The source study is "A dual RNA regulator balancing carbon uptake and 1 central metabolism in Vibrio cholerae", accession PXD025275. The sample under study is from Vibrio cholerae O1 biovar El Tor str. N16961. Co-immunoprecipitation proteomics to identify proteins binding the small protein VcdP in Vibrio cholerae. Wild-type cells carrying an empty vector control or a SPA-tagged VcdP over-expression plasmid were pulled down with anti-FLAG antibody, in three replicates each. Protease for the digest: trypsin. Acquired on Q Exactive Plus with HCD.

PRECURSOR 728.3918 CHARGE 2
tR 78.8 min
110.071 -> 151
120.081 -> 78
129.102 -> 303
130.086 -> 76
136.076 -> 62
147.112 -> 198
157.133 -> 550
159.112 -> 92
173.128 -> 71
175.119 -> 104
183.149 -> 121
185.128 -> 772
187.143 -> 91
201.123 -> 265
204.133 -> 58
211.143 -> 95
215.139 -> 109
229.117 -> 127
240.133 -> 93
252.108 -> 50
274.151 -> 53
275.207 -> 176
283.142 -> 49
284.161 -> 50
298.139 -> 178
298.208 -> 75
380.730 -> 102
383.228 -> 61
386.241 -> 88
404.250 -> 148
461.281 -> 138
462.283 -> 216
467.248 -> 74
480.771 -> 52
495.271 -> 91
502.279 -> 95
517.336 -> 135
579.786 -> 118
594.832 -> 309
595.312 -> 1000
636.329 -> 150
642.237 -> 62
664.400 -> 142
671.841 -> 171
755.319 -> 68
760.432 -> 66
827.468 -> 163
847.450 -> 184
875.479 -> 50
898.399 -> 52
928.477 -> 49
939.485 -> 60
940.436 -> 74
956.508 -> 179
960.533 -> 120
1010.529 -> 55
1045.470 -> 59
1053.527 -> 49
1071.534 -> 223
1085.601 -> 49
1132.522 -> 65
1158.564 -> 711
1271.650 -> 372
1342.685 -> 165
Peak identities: 147.11 is y1 +K | 275.21 is y2 +K | 404.25 is y3 +E | 517.34 is y4 +I | 664.40 is y5 +F | 827.47 is y6 +Y | 956.51 is y7 +E | 1071.53 is y8 +D | 1158.56 is y9 +S | 579.79 is y9(2+) | 1271.65 is y10 +L | 636.33 is y10(2+) | 1342.69 is y11 +A | 671.84 is y11(2+) | 185.13 is b2 +IA | 298.21 is b3 +L | 129.10 is y1-H2O | 130.09 is y1-NH3 | 386.24 is y3-H2O | 939.49 is y7-NH3 | 1053.53 is y8-H2O | 157.13 is a2 | 173.13 is int LS-CO | 201.12 is int LS | 120.08 is imm F | 136.08 is imm Y
Peptide: IALSDEYFIEKK
Conf.: firm
Modifications: none
Elemental formula: C68H106N14O21
Share of listed intensity explained: 55%
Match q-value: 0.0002
Measured neutral mass: 1454.769 Da
Residues whose order the peaks leave open: none